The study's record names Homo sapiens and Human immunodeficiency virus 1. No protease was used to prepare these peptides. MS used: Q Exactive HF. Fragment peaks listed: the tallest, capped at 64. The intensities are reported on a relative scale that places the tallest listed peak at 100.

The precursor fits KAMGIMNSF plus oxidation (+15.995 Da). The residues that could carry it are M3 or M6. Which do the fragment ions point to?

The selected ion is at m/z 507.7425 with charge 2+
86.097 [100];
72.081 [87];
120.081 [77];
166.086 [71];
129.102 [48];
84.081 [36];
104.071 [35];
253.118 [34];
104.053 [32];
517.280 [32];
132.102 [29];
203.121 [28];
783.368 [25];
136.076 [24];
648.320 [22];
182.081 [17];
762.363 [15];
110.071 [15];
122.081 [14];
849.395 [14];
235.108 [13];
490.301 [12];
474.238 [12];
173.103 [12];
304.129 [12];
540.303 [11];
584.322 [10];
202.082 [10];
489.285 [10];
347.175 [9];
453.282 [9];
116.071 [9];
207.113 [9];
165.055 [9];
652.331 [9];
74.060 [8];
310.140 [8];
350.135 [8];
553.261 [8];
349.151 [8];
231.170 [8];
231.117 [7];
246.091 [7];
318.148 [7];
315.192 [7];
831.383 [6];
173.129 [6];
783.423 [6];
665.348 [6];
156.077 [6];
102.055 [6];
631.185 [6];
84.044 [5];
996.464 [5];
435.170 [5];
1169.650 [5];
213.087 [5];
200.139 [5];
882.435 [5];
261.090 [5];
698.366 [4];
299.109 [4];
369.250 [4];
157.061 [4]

The modification must be on M3, not on M6, to fit b3 at 347.175 and b5 at 517.280. Modified at M3: KAM(ox)GIMNSF.

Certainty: 0.99
Explained peaks:
L/I immonium	86.10
F immonium	120.08
y1	166.09
K-NH3 immonium	84.08
y2	253.12
M immonium	104.05
b5	517.28
b6	648.32
b7	762.36
b8	849.40
y2-H2O	235.11
b6-CH4SO	584.32
NS internal	202.08
a5	489.29
b3	347.18
b5-CH4SO	453.28
y3-NH3	350.14
y3-H2O	349.15
MN internal	246.09
M(ox)GI internal	318.15
b8-H2O	831.38
b2	200.14
b7-CH4SO	698.37
Probable co-eluting peptide: MVKDPPDVL (2+, m/z 507.27): y1 132.10, b2 231.12, y2 231.17, b4 474.24, y5 540.30, b7 783.37, y7 783.42, b8 882.44